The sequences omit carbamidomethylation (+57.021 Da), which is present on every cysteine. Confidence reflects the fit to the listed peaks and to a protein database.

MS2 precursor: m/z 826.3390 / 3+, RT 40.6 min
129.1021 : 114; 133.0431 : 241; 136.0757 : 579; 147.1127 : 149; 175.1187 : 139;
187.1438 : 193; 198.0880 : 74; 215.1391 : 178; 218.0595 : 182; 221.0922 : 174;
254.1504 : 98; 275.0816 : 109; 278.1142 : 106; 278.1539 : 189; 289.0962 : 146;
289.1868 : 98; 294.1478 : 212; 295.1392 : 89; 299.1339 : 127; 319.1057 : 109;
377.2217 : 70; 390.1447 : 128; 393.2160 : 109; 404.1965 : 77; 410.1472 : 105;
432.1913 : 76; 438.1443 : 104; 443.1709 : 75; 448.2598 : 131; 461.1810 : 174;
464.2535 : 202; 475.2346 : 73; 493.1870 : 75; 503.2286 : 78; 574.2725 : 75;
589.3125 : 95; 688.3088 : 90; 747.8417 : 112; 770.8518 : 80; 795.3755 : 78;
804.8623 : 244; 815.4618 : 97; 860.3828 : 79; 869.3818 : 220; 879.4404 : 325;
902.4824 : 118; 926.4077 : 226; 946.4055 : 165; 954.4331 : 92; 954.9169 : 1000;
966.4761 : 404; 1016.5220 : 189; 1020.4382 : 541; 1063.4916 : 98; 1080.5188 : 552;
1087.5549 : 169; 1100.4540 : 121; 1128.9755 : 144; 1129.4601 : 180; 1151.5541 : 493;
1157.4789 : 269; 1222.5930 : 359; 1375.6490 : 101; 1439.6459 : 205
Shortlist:
1. YGGCMGNQ(deam)NNFENERECLQR (prob. 0.85)
2. YGGCMGN(deam)QNNFENERECLQR (prob. 0.05)
3. YGGCMGNQN(deam)NFENERECLQR (prob. 0.05)
Chemical formula: C98H149N33O37S3
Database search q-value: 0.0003
Species: Dicentrarchus labrax
Measured neutral mass: 2475.995 Da
Order taken from the database: N10-Q19
Fragment annotation (top candidate):
129.1021 : 114 = unknown; 133.0431 : 241 = imm C(cam); 136.0757 : 579 = imm Y; 147.1127 : 149 = unknown; 175.1187 : 139 = y1;
187.1438 : 193 = unknown; 198.0880 : 74 = unknown; 215.1391 : 178 = unknown; 218.0595 : 182 = unknown; 221.0922 : 174 = b2;
254.1504 : 98 = unknown; 275.0816 : 109 = GGC internal; 278.1142 : 106 = b3; 278.1539 : 189 = unknown; 289.0962 : 146 = unknown;
289.1868 : 98 = unknown; 294.1478 : 212 = unknown; 295.1392 : 89 = unknown; 299.1339 : 127 = unknown; 319.1057 : 109 = unknown;
377.2217 : 70 = unknown; 390.1447 : 128 = unknown; 393.2160 : 109 = unknown; 404.1965 : 77 = unknown; 410.1472 : 105 = a4;
432.1913 : 76 = unknown; 438.1443 : 104 = b4; 443.1709 : 75 = unknown; 448.2598 : 131 = unknown; 461.1810 : 174 = unknown;
464.2535 : 202 = unknown; 475.2346 : 73 = unknown; 493.1870 : 75 = unknown; 503.2286 : 78 = unknown; 574.2725 : 75 = unknown;
589.3125 : 95 = unknown; 688.3088 : 90 = y5-NH3; 747.8417 : 112 = y11++; 770.8518 : 80 = unknown; 795.3755 : 78 = unknown;
804.8623 : 244 = y12++; 815.4618 : 97 = unknown; 860.3828 : 79 = y13-H2O++; 869.3818 : 220 = y13++; 879.4404 : 325 = unknown;
902.4824 : 118 = unknown; 926.4077 : 226 = y14++; 946.4055 : 165 = y15-NH3++; 954.4331 : 92 = unknown; 954.9169 : 1000 = y15++;
966.4761 : 404 = unknown; 1016.5220 : 189 = unknown; 1020.4382 : 541 = y16++; 1063.4916 : 98 = unknown; 1080.5188 : 552 = unknown;
1087.5549 : 169 = unknown; 1100.4540 : 121 = y17++; 1128.9755 : 144 = unknown; 1129.4601 : 180 = unknown; 1151.5541 : 493 = unknown;
1157.4789 : 269 = y19++; 1222.5930 : 359 = unknown; 1375.6490 : 101 = unknown; 1439.6459 : 205 = unknown

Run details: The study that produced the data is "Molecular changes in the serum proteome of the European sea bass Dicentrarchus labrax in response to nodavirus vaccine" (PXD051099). Biological source: Dicentrarchus labrax. Sample details: material: blood serum. The digesting enzyme was trypsin. MS instrument: Orbitrap Exploris 480.